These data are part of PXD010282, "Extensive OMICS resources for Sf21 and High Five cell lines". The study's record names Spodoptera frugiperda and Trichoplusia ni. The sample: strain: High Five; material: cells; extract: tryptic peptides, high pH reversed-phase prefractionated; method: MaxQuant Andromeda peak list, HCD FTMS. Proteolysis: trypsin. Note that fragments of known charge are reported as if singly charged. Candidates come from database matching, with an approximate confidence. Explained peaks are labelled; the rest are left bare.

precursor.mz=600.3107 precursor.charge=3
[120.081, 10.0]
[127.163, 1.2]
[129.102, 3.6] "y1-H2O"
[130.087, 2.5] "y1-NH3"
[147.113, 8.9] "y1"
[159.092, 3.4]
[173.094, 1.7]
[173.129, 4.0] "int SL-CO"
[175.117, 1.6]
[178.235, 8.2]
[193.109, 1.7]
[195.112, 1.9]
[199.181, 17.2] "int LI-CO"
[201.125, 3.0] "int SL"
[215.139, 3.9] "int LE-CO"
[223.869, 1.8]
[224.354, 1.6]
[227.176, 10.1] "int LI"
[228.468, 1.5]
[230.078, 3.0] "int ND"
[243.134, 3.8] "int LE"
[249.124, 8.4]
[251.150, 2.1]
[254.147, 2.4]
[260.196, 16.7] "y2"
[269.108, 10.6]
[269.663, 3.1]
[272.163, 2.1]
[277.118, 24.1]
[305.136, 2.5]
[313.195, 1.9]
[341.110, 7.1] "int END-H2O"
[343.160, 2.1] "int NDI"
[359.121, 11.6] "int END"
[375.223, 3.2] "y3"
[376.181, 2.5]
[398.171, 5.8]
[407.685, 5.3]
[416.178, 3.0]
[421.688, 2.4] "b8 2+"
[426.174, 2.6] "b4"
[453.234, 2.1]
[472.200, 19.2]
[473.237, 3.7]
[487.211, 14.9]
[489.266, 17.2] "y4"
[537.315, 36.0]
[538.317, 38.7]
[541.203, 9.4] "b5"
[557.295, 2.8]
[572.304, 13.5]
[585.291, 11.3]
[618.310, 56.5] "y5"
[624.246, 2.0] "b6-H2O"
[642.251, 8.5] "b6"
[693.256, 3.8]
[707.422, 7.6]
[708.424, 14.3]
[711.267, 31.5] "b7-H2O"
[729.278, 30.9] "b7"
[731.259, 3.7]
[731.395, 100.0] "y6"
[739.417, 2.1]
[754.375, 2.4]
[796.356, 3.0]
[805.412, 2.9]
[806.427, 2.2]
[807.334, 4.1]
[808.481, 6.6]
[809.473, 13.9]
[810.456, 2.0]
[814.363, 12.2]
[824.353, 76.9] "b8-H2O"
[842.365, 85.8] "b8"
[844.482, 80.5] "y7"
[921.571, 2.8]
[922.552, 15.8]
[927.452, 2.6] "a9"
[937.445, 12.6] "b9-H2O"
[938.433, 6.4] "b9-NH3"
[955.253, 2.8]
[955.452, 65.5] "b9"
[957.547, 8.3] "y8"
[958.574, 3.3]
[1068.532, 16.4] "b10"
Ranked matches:
* SNSHDTSLILLENDIK (confidence 0.99)
Monoisotopic mass: 1797.9109 Da | Error: -0.3 ppm | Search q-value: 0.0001